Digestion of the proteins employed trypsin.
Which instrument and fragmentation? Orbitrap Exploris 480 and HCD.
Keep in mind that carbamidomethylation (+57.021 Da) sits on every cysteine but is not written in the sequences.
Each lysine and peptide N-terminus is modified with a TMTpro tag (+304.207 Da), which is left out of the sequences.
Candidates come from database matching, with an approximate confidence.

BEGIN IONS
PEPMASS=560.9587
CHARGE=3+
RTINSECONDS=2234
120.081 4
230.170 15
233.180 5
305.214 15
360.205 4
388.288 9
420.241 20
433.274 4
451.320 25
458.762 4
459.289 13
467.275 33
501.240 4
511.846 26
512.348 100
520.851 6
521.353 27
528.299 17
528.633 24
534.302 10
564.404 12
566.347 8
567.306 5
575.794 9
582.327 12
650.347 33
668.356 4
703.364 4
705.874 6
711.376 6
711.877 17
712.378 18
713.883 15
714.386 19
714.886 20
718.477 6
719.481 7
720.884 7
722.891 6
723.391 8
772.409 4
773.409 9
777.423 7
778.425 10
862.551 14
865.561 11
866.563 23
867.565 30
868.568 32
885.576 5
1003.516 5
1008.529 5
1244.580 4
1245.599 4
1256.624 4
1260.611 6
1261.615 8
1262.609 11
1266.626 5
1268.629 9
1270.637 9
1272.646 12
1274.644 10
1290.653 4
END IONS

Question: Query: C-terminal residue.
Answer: Lysine, K.

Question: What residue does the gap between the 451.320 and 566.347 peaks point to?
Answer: Taking the difference yields 115.027, in agreement with aspartate (D), residue mass 115.027.

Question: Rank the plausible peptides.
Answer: DFT[Phospho]PNRDK
Estimated confidence: 99%

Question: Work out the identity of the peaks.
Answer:
120.081 → immonium F
305.214 → intact tag
420.241 → b_1
451.320 → y_1
458.762 → y_5-17(2+)
467.275 → y_5(2+)
528.299 → precursor-98(3+)
528.633 → precursor-98(3+) iso1
566.347 → y_2
567.306 → b_2
582.327 → y_7-98(2+)
650.347 → b_3-98
1261.615 → y_7
1262.609 → y_7 iso1

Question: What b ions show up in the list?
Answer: b1 and b2.